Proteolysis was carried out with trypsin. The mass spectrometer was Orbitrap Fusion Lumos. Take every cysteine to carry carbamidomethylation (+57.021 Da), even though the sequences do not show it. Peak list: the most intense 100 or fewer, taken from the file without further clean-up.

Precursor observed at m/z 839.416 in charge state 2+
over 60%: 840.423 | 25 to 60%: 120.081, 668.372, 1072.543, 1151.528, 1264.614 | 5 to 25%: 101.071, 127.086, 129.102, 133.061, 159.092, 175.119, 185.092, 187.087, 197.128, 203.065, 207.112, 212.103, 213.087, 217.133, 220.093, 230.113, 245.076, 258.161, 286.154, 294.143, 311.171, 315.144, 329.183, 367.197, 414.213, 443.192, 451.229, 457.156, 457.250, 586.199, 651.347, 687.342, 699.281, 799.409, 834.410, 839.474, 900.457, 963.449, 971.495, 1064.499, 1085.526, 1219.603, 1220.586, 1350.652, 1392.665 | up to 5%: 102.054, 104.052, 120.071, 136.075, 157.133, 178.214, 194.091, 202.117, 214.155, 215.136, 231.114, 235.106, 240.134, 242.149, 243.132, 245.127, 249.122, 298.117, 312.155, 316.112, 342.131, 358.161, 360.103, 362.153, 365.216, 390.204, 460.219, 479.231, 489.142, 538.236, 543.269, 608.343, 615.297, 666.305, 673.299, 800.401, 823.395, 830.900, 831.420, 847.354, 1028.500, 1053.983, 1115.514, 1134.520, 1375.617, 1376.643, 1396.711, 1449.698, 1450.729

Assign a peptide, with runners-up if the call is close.
1. VWQLSTEFTEQGPR [near certain]

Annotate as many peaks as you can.
101.071 (immonium Q), 102.054 (immonium E), 120.081 (immonium F), 159.092 (immonium W), 175.119 (y1), 258.161 (a2), 286.154 (b2), 311.171 (int. QLS-H2O), 329.183 (int. QLS), 414.213 (b3), 457.250 (y4), 687.342 (y6), 830.900 (precursor-NH3++), 834.410 (y7), 963.449 (y8), 1064.499 (y9), 1151.528 (y10), 1264.614 (y11), 1392.665 (y12)

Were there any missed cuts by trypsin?
No site was missed.

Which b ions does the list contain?
b2 and b3.

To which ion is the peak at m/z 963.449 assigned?
m/z 963.449 corresponds to y8, i.e. the last 8 residues (EFTEQGPR), charge 1+.

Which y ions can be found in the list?
y1, y4, y6, y7, y8, y9, y10, y11 and y12.